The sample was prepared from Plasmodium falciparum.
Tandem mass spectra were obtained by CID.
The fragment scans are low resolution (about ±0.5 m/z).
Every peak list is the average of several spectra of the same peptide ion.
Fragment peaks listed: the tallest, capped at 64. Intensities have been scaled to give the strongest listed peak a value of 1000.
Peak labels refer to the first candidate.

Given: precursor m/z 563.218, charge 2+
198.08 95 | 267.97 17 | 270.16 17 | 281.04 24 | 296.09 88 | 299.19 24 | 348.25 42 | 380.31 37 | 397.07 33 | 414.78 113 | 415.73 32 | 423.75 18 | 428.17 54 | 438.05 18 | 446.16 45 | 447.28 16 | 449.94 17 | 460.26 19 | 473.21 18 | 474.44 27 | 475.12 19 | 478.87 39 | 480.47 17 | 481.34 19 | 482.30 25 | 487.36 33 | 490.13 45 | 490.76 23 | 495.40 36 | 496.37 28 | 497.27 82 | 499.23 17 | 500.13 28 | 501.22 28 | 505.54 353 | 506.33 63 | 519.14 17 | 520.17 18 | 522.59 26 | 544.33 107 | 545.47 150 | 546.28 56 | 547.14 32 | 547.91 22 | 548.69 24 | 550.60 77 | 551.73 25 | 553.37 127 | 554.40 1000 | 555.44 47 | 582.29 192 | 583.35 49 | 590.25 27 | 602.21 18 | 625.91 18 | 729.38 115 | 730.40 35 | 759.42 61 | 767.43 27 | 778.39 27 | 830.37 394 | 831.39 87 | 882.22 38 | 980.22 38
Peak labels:
348.25: y3+ +SNK
495.40: y4+ +M(ox)
582.29: y5+ +S
729.38: y6+ +F
830.37: y7+ +T
296.09: b3+ +S(ph)GA
397.07: b4+ +T
544.33: b5+ +F
778.39: b7+ +SM(ox)
198.08: b3-H3PO4+
299.19: b4-H3PO4+
446.16: b5-H3PO4+
767.43: b8-H3PO4+
554.40: precursor-H2O++
447.28: b5-H3PO4+ M+1
583.35: y5+ M+1
730.40: y6+ M+1
831.39: y7+ M+1
Best candidate: S(ph)GATFSM(ox)SNK
Conf.: secure, 99%
Other contenders: -
Modified residues: phosphorylation on S1 and oxidation on M7; Chemical formula: C42H69N12O20PS; Matched intensity: 54%